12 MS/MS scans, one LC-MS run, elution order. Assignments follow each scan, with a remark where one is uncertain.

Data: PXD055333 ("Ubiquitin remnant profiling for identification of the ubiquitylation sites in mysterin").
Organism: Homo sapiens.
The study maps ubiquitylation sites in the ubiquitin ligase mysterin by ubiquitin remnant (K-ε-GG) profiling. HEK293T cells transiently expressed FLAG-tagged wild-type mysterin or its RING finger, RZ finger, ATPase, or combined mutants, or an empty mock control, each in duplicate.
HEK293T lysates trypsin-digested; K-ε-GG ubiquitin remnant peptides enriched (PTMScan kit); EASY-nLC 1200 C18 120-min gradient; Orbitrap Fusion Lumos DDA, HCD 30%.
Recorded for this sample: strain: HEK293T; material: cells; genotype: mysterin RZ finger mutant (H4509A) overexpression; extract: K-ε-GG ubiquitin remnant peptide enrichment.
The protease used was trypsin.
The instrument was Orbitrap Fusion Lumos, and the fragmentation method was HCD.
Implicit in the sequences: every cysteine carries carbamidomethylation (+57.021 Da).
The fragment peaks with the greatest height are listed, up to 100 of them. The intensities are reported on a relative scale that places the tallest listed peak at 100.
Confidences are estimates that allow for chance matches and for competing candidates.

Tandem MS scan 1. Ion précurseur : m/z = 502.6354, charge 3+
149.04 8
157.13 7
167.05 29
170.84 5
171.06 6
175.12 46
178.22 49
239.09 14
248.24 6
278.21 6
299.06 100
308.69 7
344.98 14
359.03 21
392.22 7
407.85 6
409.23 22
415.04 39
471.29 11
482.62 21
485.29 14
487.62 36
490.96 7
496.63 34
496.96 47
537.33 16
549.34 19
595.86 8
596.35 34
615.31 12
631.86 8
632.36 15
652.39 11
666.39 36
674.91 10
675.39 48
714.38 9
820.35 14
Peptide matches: no reliable match

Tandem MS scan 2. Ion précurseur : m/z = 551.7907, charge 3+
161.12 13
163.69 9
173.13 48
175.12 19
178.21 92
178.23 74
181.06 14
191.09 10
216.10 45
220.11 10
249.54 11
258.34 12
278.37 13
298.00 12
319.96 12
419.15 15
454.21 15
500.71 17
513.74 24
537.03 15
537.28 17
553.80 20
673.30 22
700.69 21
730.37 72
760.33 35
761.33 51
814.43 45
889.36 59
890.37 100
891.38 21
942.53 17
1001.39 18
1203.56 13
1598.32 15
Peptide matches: not identified

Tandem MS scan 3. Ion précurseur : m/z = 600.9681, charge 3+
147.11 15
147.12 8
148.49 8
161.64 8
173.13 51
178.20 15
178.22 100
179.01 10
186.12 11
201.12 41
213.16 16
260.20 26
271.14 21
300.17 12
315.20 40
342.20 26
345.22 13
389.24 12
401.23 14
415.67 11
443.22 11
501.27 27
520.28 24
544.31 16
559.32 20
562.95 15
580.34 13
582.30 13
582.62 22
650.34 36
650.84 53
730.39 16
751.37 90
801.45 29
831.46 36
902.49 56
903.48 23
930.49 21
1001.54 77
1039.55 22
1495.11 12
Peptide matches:
  GK[GG]SDPYHATSGALSPAK: 90%
Identified fragments: 147.11 y1+, 315.20 y3+, 831.46 y9+, 902.49 y10+, 1039.55 y11+, 520.28 y11++, 650.34 y13++, 751.37 y15++, 300.17 b2+, 201.12 y2-NH3+, 650.84 y13++ 13C

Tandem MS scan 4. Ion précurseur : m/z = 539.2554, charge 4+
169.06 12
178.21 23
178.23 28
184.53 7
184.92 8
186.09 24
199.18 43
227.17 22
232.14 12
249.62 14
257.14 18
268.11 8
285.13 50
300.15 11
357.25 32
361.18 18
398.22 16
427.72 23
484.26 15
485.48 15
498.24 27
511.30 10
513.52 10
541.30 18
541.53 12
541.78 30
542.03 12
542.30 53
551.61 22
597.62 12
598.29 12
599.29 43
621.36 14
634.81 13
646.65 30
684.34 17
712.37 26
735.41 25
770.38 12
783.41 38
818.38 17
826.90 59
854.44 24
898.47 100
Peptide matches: unidentified

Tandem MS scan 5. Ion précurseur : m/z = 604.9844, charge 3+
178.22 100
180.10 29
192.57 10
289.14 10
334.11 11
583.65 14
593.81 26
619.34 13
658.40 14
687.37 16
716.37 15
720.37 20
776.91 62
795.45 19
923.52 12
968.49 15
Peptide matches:
  IM[Oxidation]LDSSNLQHQK[GG]IR: 90%
Identified fragments: 658.40 y4+, 795.45 y5+, 923.52 y6+, 619.34 y9++, 720.37 y11++, 776.91 y12++, 583.65 precursor-CH4SO+++

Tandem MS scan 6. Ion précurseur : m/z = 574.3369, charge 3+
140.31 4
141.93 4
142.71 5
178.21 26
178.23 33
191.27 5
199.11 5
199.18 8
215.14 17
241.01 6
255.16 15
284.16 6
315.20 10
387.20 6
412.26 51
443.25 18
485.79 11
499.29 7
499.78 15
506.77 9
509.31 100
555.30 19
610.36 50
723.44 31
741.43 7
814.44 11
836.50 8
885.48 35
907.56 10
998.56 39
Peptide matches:
  GSK[GG]GKLEAIITPPPAK: 70%
  GSKGK[GG]LEAIITPPPAK: 30%
The fragments leave the site open.
Identified fragments (first sequence): 315.20 y3+, 412.26 y4+, 509.31 y5+, 255.16 y5++, 610.36 y6+, 723.44 y7+, 907.56 y9+, 387.20 b3+, 814.44 b7+, 885.48 b8+, 443.25 b8++, 998.56 b9+, 499.78 b9++, 199.11 internal TP, 215.14 internal IT

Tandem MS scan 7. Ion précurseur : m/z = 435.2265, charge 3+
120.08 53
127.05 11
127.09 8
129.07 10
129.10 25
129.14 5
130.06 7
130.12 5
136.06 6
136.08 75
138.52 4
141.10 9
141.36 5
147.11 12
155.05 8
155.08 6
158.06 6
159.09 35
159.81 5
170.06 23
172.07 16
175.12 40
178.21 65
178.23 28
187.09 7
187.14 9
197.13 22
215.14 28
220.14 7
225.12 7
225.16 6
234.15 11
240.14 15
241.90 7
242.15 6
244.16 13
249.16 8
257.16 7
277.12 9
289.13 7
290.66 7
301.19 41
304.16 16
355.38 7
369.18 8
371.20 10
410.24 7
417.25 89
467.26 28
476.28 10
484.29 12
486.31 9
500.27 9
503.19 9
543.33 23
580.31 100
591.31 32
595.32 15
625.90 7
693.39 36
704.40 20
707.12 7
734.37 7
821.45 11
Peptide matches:
  GNLEWLDK[GG]SK: 90%
Identified fragments: 147.11 y1+, 234.15 y2+, 476.28 y3+, 591.31 y4+, 704.40 y5+, 172.07 b2+, 129.10 y1-H2O+, 155.05 b2-NH3+, 257.16 a3+, 159.09 imm W

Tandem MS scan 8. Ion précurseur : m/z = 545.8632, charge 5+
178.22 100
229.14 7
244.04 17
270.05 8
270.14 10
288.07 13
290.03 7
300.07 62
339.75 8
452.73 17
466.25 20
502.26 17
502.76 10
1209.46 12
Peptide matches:
  SSLLGSGDWHQYYDIVYM[Oxidation]KPHGR: 60%
Identified fragments: 466.25 y4+, 452.73 y7++, 502.26 y8++, 270.14 b3-H2O+

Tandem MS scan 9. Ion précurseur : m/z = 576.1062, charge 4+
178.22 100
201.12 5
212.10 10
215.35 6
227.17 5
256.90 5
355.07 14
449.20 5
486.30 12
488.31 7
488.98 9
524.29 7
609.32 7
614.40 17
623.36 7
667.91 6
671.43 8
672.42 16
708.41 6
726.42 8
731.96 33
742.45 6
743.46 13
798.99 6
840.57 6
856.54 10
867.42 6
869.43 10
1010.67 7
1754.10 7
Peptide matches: no peptide assigned

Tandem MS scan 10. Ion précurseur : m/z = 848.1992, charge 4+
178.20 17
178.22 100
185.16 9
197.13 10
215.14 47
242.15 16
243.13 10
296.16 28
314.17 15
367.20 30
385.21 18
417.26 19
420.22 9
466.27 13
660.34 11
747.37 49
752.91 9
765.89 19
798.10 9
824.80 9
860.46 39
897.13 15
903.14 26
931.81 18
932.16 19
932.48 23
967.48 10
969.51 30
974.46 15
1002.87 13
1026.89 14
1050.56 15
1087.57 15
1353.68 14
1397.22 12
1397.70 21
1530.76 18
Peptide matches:
  EIAAVISPELEHLDKTLPTMNNLISQDK[GG]R: 90%
Identified fragments: 417.26 y2+, 660.34 y4+, 747.37 y5+, 860.46 y6+, 1530.76 y12+, 765.89 y12++, 1397.22 y23++, 931.81 y23+++, 969.51 y24+++, 243.13 b2+, 314.17 b3+, 385.21 b4+, 296.16 b3-H2O+, 367.20 b4-H2O+, 466.27 b5-H2O+, 215.14 a2+, 242.15 internal AAV

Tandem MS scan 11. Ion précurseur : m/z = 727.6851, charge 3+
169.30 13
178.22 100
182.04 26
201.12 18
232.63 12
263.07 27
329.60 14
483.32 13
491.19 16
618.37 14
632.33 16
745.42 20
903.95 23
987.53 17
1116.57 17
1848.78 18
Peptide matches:
  DM[Oxidation]IDLEANFEK[GG]IENELK: 90%
Identified fragments: 632.33 y5+, 745.42 y6+, 987.53 y7+, 1116.57 y8+, 263.07 b2+, 491.19 b4+

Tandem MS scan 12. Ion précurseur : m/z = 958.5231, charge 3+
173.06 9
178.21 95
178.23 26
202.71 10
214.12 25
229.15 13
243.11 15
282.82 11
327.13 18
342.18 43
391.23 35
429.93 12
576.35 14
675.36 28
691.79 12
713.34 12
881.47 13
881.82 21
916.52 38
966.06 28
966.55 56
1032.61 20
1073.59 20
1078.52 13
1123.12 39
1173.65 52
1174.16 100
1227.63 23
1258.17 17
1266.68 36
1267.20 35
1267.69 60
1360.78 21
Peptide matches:
  VNQWTTNVVEQTLSQLTK[GG]LGKPFK: 80%
  VNQWTTNVVEQTLSQLTKLGK[GG]PFK: 10%
The fragments leave the site open.
Identified fragments (first sequence): 391.23 y3+, 576.35 y5+, 1032.61 y8+, 1360.78 y11+, 916.52 y15++, 966.06 y16++, 1123.12 y19++, 1173.65 y20++, 1266.68 y21++, 214.12 b2+, 342.18 b3+, 1258.17 y21-NH3++, 713.34 b6-NH3+, 1174.16 y20++ 13C